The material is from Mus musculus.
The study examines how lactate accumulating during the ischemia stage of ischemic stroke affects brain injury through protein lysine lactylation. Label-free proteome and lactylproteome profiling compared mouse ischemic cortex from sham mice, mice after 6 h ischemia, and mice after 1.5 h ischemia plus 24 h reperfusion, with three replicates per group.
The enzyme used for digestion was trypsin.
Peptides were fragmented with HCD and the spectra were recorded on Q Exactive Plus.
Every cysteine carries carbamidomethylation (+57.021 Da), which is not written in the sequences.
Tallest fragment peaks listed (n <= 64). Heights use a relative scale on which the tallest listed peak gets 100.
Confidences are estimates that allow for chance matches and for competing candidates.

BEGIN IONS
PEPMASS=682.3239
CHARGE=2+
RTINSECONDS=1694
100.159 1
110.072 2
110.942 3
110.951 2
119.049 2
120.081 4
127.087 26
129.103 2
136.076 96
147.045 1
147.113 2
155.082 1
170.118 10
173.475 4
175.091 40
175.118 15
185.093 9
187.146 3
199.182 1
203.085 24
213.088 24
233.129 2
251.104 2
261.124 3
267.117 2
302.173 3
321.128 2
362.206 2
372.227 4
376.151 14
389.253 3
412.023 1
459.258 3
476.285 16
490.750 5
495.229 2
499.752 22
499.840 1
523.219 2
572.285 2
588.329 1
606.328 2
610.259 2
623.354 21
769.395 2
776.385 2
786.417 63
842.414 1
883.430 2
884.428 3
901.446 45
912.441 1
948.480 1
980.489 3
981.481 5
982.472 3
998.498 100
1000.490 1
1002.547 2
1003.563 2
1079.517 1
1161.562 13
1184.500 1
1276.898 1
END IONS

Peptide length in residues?
A total of 10 residues.

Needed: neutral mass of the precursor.
M = (m/z − 1.00728) × 2 = 1362.633 Da.

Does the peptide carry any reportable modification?
Yes, the following: hydroxyisobutyrylation on K9.

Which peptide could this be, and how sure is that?
AMYPDYFSK(+86.04)R (very likely, 90%)

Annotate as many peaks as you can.
120.081  imm F
136.076  imm Y
175.091  a2
175.118  y1
185.093  int(PD-28)
203.085  b2
213.088  int(PD)
233.129  int(YP-28)
261.124  int(YP)
302.173  int(SK(+86.04))
372.227  y2-17
376.151  int(YPD)
389.253  y2
459.258  y3-17
476.285  y3
490.750  y7-18^2
499.752  y7^2
523.219  int(PDYF)
572.285  y8-18^2
606.328  y4-17
623.354  y4
769.395  y5-17
786.417  y5
883.430  y6-18
901.446  y6
980.489  y7-18
998.498  y7
1161.562  y8

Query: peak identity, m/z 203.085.
Ion: b2. m/z: 203.085. Corresponds to the first 2 residues (AM), charge 1+.